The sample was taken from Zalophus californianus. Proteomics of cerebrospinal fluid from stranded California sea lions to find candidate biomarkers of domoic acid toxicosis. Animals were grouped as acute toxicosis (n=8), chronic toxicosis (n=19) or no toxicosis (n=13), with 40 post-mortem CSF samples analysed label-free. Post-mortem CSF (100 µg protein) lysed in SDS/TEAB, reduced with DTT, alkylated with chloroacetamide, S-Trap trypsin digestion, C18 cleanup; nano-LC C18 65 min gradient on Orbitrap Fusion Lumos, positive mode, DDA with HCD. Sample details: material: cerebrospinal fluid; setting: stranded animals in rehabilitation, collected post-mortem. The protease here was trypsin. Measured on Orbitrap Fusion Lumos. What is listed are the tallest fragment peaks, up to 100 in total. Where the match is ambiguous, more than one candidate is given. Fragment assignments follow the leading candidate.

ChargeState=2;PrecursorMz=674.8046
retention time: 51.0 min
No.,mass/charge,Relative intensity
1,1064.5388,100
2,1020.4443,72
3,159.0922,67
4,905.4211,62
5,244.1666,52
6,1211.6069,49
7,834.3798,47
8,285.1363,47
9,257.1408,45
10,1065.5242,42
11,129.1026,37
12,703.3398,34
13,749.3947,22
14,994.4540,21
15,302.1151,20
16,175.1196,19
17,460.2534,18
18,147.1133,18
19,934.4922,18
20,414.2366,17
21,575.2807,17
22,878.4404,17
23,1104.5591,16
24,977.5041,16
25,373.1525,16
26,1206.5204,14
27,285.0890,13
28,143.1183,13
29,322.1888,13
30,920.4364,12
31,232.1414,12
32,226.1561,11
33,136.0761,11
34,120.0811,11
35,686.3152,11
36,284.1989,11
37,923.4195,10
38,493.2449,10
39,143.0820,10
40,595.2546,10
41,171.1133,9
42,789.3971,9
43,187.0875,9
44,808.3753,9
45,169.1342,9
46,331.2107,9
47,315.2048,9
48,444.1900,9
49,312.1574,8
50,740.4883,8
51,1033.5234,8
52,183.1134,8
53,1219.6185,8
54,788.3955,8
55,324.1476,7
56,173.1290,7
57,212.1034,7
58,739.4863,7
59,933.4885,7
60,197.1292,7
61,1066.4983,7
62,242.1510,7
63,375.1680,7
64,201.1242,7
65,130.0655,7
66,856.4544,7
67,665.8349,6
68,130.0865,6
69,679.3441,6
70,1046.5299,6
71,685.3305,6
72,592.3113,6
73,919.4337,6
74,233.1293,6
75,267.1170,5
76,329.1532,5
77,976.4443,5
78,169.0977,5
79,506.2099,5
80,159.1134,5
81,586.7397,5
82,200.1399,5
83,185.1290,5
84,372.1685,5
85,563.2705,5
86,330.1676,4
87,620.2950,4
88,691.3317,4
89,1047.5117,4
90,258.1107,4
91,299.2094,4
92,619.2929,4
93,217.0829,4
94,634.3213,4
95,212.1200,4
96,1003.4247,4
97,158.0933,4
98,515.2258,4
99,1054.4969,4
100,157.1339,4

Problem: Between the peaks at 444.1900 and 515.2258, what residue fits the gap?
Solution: The gap comes to 71.0358. The residue that fits is alanine (A), residue mass 71.0371.

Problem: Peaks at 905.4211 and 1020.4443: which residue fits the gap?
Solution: The gap amounts to 115.0232; the matching residue is aspartate (D) at residue mass 115.0269.

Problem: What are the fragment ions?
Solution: 175.1196: y(1)+ | 232.1414: y(2)+ | 331.2107: y(3)+ | 460.2534: y(4)+ | 575.2807: y(5)+ | 703.3398: y(6)+ | 834.3798: y(7)+ | 905.4211: y(8)+ | 1020.4443: y(9)+ | 1206.5204: y(10)+ | 143.0820: b(2)+ | 444.1900: b(4)+ | 515.2258: b(5)+ | 158.0933: y(1)-NH3+ | 685.3305: y(6)-H2O+ | 686.3152: y(6)-NH3+ | 1003.4247: y(9)-NH3+ | 595.2546: y(10)-NH3++ | 373.1525: internal AWD | 159.0922: imm W

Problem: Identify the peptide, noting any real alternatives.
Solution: AAWDAMQDEVGR
Estimated probability: 0.99
Looks chimeric with: KGLDPYNMLAPK, charge 2, m/z 673.86; its peaks: 147.1133: y(1)+ | 244.1666: y(2)+ | 299.2094: b(3)+ | 315.2048: y(3)+ | 414.2366: b(4)+ | 788.3955: b(7)+ | 919.4337: b(8)+ | 933.4885: y(8)+